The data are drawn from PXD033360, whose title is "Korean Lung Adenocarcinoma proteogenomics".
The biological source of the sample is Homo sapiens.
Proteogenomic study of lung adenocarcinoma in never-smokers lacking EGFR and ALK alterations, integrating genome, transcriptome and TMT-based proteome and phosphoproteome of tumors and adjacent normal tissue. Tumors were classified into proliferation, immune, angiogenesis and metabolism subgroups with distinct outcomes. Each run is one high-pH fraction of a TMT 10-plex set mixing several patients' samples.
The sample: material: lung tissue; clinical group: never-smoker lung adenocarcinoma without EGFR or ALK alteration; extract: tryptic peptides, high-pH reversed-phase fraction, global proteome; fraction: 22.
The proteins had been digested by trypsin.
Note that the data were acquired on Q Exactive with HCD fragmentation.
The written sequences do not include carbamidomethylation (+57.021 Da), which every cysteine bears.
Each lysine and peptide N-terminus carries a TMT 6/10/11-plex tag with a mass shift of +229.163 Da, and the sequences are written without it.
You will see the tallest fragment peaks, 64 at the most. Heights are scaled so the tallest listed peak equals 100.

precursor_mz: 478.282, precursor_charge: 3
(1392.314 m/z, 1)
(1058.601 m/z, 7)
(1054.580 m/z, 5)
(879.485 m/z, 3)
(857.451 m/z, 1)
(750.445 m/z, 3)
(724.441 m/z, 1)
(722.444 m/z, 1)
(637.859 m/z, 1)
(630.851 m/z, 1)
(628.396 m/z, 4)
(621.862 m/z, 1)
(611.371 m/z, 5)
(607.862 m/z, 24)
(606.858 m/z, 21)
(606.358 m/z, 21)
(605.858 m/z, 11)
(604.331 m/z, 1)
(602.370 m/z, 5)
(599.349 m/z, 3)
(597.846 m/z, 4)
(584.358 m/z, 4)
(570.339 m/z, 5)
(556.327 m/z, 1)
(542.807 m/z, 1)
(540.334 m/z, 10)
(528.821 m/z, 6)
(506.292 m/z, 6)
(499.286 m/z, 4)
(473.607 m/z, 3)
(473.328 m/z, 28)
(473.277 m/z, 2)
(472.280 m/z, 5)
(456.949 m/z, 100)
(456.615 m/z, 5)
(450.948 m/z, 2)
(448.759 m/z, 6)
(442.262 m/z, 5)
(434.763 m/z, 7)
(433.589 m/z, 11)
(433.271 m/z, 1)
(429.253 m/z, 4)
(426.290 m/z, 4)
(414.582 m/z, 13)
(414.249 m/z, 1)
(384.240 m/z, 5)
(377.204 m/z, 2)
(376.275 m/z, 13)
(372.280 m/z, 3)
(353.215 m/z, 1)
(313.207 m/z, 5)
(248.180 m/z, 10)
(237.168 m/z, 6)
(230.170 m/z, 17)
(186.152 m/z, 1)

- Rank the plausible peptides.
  {"M(ox)LNAREPK": 0.99}

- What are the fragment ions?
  {"230.170": "tag ion", "237.168": "y2 2+", "376.275": "y1", "377.204": "b1", "426.290": "b2-CH4SO", "456.949": "precursor-CH4SO 3+", "472.280": "y6 2+", "473.328": "y2", "528.821": "y7 2+", "540.334": "b3-CH4SO", "584.358": "y3-H2O", "602.370": "y3", "604.331": "b3", "611.371": "b4-CH4SO"}

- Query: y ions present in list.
  y1, y2, y3, y6 and y7.

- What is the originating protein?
  Vesicle-fusing ATPase (NSF, P46459), residues 276 to 283.